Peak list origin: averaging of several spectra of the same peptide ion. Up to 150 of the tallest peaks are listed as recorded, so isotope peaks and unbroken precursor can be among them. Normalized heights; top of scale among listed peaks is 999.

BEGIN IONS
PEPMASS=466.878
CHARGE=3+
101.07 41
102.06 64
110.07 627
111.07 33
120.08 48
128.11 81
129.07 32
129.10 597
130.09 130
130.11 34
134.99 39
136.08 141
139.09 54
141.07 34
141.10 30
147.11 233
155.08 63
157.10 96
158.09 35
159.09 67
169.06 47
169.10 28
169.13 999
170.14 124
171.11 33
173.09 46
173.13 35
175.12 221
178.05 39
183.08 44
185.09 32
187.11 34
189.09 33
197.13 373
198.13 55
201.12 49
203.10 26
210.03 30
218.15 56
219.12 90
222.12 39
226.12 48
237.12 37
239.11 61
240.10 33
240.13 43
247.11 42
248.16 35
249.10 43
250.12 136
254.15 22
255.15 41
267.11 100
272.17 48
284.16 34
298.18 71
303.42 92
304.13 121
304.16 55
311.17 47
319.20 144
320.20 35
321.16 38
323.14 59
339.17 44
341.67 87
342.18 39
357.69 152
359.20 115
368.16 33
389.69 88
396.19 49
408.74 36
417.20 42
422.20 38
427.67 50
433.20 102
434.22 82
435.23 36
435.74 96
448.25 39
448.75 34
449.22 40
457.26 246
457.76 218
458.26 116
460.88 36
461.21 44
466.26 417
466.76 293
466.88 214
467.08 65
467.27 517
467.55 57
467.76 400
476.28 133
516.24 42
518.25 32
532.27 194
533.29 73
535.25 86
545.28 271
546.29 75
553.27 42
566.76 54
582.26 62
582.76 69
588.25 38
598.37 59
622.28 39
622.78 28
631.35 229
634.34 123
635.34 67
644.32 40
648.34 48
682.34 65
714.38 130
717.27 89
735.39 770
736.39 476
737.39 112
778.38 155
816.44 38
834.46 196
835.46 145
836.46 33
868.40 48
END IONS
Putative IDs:
* HETYGEHWSPR | 99%
Chemical formula: C62H83N19O19
Monoisotopic mass: 1397.6113 Da
Backbone bonds with an ion: 9 of 10
Organism: Escherichia coli
Order not shown by the fragments: H1-E2
Ion assignments: 102.06 is immonium E; 110.07 is immonium H; 111.07 is immonium H M+1; 136.08 is immonium Y; 158.09 is y1-NH3; 159.09 is immonium W; 175.12 is y1; 239.11 is a2; 249.10 is b2-H2O; 255.15 is y2-NH3; 267.11 is b2; 272.17 is y2; 341.67 is y5++; 342.18 is y5++ M+1; 359.20 is y3; 368.16 is b3; 427.67 is b7++; 460.88 is p-H2O+++; 461.21 is p-NH3+++; 466.88 is p+++; 516.24 is y8++; 545.28 is y4; 546.29 is y4 M+1; 566.76 is y9++; 588.25 is b5; 622.28 is y10-H2O++; 622.78 is y10-H2O++ M+1; 682.34 is y5; 868.40 is y7

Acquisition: Sample species: Escherichia coli. Tandem mass spectra were obtained by HCD.